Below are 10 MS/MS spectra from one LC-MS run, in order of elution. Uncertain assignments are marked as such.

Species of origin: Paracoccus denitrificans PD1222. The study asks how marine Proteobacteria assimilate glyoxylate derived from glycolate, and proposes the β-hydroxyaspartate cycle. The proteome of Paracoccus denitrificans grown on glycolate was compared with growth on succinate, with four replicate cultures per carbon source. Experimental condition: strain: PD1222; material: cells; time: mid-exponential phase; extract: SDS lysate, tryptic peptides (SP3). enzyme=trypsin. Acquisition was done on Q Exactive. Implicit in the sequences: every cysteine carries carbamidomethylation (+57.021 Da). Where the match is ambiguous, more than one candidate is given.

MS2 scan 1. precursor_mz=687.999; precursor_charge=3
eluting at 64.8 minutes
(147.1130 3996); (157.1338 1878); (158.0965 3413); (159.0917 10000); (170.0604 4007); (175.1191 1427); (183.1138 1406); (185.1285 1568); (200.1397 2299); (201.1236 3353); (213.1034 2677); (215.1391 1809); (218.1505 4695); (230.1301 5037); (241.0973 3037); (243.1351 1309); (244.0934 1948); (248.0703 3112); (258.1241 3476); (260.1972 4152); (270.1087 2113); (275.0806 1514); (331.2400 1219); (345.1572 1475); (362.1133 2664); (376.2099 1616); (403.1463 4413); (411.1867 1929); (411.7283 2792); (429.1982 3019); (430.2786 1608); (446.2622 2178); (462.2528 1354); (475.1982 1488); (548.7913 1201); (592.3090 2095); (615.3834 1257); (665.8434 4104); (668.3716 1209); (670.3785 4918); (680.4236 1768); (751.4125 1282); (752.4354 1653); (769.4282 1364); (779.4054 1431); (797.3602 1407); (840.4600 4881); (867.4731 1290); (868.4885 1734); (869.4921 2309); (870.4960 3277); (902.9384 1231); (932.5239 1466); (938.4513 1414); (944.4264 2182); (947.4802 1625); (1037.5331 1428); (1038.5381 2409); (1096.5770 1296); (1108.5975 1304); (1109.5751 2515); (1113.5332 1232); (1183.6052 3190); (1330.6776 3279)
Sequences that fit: {"WASCNIFSTQDHAAAAIAK": "99%"}
Chemical formula: C90H136N26O28S
Matched intensity: 40%
Protein match: Adenosylhomocysteinase (ahcY, A1B5H5)
Labelled peaks: 147.1130: y1, 218.1505: y2, 615.3834: y7, 752.4354: y8, 867.4731: y9, 1096.5770: y11, 548.7913: y11++, 1183.6052: y12, 592.3090: y12++, 1330.6776: y13, 665.8434: y13++, 779.4054: y15++, 902.9384: y17++, 938.4513: y18++, 258.1241: b2, 345.1572: b3, 200.1397: y2-H2O, 201.1236: y2-NH3, 230.1301: a2, 362.1133: int SCN, 475.1982: int SCNI, 159.0917: imm. W

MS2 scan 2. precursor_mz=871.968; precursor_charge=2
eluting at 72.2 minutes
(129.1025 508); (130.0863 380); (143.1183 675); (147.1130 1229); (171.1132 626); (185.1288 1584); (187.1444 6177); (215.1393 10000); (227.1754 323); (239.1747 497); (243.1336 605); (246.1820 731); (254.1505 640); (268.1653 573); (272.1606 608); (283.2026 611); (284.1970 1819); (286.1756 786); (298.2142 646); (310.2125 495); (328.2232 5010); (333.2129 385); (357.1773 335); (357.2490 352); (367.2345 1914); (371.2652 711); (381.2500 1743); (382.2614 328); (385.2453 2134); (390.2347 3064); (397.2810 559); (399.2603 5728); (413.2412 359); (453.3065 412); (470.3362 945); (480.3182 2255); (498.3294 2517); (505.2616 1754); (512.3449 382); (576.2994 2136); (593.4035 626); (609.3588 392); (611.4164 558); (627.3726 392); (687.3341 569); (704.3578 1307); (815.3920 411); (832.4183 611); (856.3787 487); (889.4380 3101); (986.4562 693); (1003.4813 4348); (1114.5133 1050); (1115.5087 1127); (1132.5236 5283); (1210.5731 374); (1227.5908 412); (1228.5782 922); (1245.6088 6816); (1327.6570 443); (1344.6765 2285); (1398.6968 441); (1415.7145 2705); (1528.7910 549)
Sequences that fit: {"TLIAVLENGQQADGSVK": "99%"}
Chemical formula: C74H127N21O27
Matched intensity: 89%
Protein match: Serine--tRNA ligase (serS, A1B4S2)
Labelled peaks: 147.1130: y1, 246.1820: y2, 333.2129: y3, 390.2347: y4, 505.2616: y5, 576.2994: y6, 704.3578: y7, 832.4183: y8, 889.4380: y9, 1003.4813: y10, 1132.5236: y11, 1245.6088: y12, 1344.6765: y13, 1415.7145: y14, 1528.7910: y15, 215.1393: b2, 328.2232: b3, 399.2603: b4, 498.3294: b5, 611.4164: b6, 129.1025: y1-H2O, 130.0863: y1-NH3, 687.3341: y7-NH3, 815.3920: y8-NH3, 986.4562: y10-NH3, 1114.5133: y11-H2O, 1227.5908: y12-H2O, 1228.5782: y12-NH3, 1327.6570: y13-NH3, 1398.6968: y14-NH3, 310.2125: b3-H2O, 381.2500: b4-H2O, 480.3182: b5-H2O, 593.4035: b6-H2O, 187.1444: a2, 371.2652: a4, 470.3362: a5, 143.1183: int AV-CO, 171.1132: int AV, 185.1288: int IA, 227.1754: int LI, 243.1336: int LE, 284.1970: int IAV, 298.2142: int LIA, 357.1773: int LEN, 397.2810: int LIAV, 413.2412: int AVLE, 1115.5087: y11-H2O iso1

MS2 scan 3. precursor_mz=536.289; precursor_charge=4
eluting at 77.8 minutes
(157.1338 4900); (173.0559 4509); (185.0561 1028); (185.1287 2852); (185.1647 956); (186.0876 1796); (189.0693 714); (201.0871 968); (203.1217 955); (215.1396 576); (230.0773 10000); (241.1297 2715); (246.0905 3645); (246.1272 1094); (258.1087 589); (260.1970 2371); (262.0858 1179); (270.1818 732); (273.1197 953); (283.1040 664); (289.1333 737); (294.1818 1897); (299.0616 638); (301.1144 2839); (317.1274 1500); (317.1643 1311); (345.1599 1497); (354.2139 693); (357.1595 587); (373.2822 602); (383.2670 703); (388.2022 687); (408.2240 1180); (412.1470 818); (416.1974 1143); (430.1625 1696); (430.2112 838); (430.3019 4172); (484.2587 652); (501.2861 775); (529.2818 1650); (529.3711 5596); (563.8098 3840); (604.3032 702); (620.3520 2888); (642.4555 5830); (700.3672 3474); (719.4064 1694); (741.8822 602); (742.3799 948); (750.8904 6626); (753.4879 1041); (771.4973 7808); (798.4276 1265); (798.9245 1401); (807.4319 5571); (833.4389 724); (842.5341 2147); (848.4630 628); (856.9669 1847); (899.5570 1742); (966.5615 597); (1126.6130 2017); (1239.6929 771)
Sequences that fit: {"LAGGMVLTCLGGHRPTLNFK": "99%"}
Chemical formula: C94H156N28O25S2
Matched intensity: 43%
Protein match: DUF4910 domain-containing protein (Pden_0089, A1AY62)
Labelled peaks: 294.1818: y2, 408.2240: y3, 719.4064: y6, 1126.6130: y10, 563.8098: y10++, 1239.6929: y11, 620.3520: y11++, 700.3672: y12++, 750.8904: y13++, 807.4319: y14++, 856.9669: y15++, 185.1287: b2, 430.2112: b5, 529.2818: b6, 741.8822: y13-H2O++, 742.3799: y13-NH3++, 798.4276: y14-H2O++, 798.9245: y14-NH3++, 157.1338: a2, 501.2861: a6, 186.0876: int AGG, 246.0905: int GGM, 317.1274: int AGGM, 345.1599: int GGMV
Apparently also in the isolation window: DGGAEIVGLLK [z=2] - 173.0559: b2, 230.0773: b3, 260.1970: y2, 301.1144: b4, 373.2822: y3, 430.3019: y4, 529.3711: y5, 642.4555: y6, 771.4973: y7, 842.5341: y8, 899.5570: y9

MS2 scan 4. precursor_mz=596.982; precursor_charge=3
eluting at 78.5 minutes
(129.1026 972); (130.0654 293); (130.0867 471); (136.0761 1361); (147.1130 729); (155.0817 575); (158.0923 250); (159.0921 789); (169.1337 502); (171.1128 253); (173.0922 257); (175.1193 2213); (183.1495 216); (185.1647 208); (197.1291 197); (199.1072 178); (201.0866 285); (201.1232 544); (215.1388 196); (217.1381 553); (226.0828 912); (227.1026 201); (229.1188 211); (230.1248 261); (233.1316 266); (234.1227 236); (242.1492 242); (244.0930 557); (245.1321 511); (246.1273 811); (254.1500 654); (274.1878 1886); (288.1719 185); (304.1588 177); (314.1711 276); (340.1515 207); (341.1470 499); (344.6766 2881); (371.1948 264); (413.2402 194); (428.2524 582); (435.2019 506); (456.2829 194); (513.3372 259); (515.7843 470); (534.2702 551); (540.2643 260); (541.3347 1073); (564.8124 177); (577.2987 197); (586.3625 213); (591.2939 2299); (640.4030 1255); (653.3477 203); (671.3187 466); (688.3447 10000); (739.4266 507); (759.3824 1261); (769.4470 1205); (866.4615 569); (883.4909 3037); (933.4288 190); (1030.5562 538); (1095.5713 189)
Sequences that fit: {"KADILVENFAPGVMER": "99%"}
Chemical formula: C79H129N21O24S
Matched intensity: 68%
Protein match: L-carnitine dehydratase/bile acid-inducible protein F (Pden_3227, A1B714)
Labelled peaks: 175.1193: y1, 304.1588: y2, 435.2019: y3, 534.2702: y4, 591.2939: y5, 688.3447: y6, 344.6766: y6++, 759.3824: y7, 428.2524: b4, 541.3347: b5, 640.4030: b6, 769.4470: b7, 883.4909: b8, 1030.5562: b9, 515.7843: b9++, 158.0923: y1-NH3, 671.3187: y6-NH3, 866.4615: b8-NH3, 513.3372: a5, 155.0817: int PG, 201.1232: int DI-CO, 226.0828: int EN-H2O, 229.1188: int DI, 244.0930: int EN, 254.1500: int PGV, 413.2402: int ADIL

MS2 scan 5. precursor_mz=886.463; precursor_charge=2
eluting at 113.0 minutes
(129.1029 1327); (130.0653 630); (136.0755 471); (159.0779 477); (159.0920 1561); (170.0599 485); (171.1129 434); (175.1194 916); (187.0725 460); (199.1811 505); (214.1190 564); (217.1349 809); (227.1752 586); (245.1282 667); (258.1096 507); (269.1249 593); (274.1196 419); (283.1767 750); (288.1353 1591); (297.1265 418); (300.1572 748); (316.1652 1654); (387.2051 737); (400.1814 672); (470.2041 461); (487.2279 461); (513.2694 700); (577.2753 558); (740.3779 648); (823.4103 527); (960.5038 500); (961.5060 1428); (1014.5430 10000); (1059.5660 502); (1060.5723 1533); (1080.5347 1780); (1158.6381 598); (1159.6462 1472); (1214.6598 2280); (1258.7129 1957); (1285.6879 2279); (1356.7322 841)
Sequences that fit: {"GNPFAASIPQLCEVLR": "90%"}
Chemical formula: C78H126N22O23S
Matched intensity: 45%
Protein match: Iron-containing alcohol dehydrogenase (Pden_2617, A1B5B0)
Labelled peaks: 175.1194: y1, 1014.5430: y8, 1214.6598: y10, 1285.6879: y11, 1356.7322: y12, 269.1249: b3, 487.2279: b5, 470.2041: b5-NH3, 740.3779: b8-H2O, 316.1652: int PFA, 387.2051: int PFAA
Apparently also in the isolation window: AAAGELVVVDSLNIAEAK [z=2] - 214.1190: b3, 400.1814: b5, 513.2694: b6, 960.5038: y9, 1059.5660: y10, 1158.6381: y11

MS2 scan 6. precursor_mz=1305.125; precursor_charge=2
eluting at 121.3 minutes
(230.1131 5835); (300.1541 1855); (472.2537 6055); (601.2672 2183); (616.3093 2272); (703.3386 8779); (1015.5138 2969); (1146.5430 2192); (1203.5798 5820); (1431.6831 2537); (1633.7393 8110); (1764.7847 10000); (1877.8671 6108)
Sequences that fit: {"EIGFDGLLMSDDIGMQALSGSPAER": "90%"}
Chemical formula: C110H177N29O40S2
Matched intensity: 91%
Protein match: beta-N-acetylhexosaminidase (Pden_1868, A1B371)
Labelled peaks: 472.2537: y4, 616.3093: y6, 703.3386: y7, 1015.5138: y10, 1146.5430: y11, 1203.5798: y12, 1431.6831: y14, 1633.7393: y16, 1764.7847: y17, 1877.8671: y18, 300.1541: b3, 601.2672: b6-H2O

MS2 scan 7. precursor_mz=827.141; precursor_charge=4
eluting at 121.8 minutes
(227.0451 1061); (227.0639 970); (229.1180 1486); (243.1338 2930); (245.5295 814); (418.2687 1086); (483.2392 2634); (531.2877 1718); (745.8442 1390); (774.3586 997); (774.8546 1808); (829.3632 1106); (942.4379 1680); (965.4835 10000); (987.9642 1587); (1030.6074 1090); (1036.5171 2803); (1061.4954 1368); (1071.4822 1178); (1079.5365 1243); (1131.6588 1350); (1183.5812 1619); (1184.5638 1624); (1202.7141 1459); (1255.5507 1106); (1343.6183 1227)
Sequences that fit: {"LEPDSTAGWNLFVEAQGFCFAPEHAGLADR": "90%"}
Chemical formula: C148H213N39O46S
Matched intensity: 73%
Protein match: Uncharacterized protein (Pden_2526, A1B519)
Labelled peaks: 531.2877: y5, 965.4835: y9, 483.2392: y9++, 1036.5171: y10, 1183.5812: y11, 1343.6183: y12, 745.8442: y13++, 774.3586: y14++, 987.9642: y18++, 1061.4954: y19++, 243.1338: b2, 1071.4822: b10, 1184.5638: b11, 229.1180: int VE, 774.8546: y14++ iso1

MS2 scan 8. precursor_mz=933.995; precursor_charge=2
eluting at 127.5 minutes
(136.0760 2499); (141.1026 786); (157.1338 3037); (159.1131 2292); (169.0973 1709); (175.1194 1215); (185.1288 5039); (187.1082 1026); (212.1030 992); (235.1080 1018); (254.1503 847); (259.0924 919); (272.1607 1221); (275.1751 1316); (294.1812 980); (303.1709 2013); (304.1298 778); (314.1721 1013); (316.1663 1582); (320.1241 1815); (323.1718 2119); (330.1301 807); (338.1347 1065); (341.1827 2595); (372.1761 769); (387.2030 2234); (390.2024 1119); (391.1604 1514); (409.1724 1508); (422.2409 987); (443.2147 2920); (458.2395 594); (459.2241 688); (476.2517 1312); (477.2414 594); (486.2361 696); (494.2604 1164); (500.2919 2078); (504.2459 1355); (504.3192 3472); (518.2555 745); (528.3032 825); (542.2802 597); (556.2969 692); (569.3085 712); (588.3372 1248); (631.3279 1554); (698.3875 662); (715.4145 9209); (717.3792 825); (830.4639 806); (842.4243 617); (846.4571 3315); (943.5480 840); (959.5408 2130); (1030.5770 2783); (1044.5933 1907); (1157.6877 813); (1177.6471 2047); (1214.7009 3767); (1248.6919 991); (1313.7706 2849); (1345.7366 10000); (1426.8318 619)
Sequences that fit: {"ALSSYPAFALMPNPLFK": "99%"}
Chemical formula: C90H135N19O22S
Matched intensity: 58%
Protein match: Polyhydroxyalkanoate depolymerase, intracellular (Pden_0957, A1B0M4)
Labelled peaks: 294.1812: y2, 504.3192: y4, 715.4145: y6, 846.4571: y7, 959.5408: y8, 1030.5770: y9, 1177.6471: y10, 1248.6919: y11, 1345.7366: y12, 185.1288: b2, 272.1607: b3, 698.3875: y6-NH3, 254.1503: b3-H2O, 341.1827: b4-H2O, 504.2459: b5-H2O, 157.1338: a2, 141.1026: int PA-CO, 169.0973: int PA, 212.1030: int PN, 316.1663: int PAF, 320.1241: int SSY-H2O, 338.1347: int SSY, 387.2030: int PAFA, 422.2409: int PNPL, 569.3085: int PNPLF, 631.3279: int PAFALM, 136.0760: imm. Y

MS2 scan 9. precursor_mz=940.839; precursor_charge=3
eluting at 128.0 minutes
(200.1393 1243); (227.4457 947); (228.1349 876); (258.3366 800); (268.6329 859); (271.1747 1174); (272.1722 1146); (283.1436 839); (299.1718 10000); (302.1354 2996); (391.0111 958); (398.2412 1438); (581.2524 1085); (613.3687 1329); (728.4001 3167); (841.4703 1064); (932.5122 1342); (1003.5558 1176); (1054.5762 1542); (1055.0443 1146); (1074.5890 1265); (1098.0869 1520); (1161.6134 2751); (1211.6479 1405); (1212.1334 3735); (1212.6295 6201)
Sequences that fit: {"NALVTGASGGIGGAVAEALHAAGATVALSGTR": "60%"}
Labelled peaks: 932.5122: y10, 1003.5558: y11, 1074.5890: y12, 1211.6479: y13, 1161.6134: y27++, 1212.1334: y28++, 299.1718: b3, 398.2412: b4, 271.1747: a3, 228.1349: int GGI, 1212.6295: y28++ iso1

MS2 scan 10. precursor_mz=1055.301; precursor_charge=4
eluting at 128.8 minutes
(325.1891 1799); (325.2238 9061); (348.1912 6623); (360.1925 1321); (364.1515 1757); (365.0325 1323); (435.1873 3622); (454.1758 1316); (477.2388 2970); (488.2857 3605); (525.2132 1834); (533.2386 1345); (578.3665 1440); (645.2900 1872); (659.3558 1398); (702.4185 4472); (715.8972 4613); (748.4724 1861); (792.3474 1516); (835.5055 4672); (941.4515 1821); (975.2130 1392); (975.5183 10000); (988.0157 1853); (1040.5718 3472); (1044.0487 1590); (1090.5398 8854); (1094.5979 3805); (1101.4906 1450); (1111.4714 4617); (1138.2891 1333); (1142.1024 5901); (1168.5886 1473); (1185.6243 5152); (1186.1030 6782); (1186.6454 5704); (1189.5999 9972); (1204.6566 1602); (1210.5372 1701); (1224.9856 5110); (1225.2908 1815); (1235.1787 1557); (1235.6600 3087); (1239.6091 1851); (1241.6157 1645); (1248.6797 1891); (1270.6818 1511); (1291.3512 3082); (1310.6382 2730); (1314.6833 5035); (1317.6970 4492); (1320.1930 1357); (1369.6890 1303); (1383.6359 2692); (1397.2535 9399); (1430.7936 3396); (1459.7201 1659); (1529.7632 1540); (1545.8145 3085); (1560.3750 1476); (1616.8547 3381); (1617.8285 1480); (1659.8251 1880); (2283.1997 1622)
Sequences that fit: {"IYAEANFEYPVKPGVAVSPVIEDIADLKVDGTDLTEIAR": "99%"}
Chemical formula: C191H301N45O62
Matched intensity: 60%
Protein match: Extracellular solute-binding protein, family 1 (Pden_4447, A1BAG7)
Labelled peaks: 488.2857: y4, 702.4185: y6, 975.5183: y9, 1090.5398: y10, 1189.5999: y11, 1317.6970: y12, 659.3558: y12++, 1430.7936: y13, 715.8972: y13++, 1545.8145: y14, 1616.8547: y15, 1044.0487: y19++, 2283.1997: y21, 1142.1024: y21++, 1185.6243: y22++, 1235.1787: y23++, 1270.6818: y24++, 1320.1930: y25++, 1397.2535: y27++, 1314.6833: y37+++, 348.1912: b3, 477.2388: b4, 1101.4906: b9, 645.2900: b6-NH3, 792.3474: b7-NH3, 325.1891: int PGVA, 325.2238: int PVK, 360.1925: int YPV, 364.1515: int YAE, 435.1873: int YAEA, 578.3665: int PVKPGV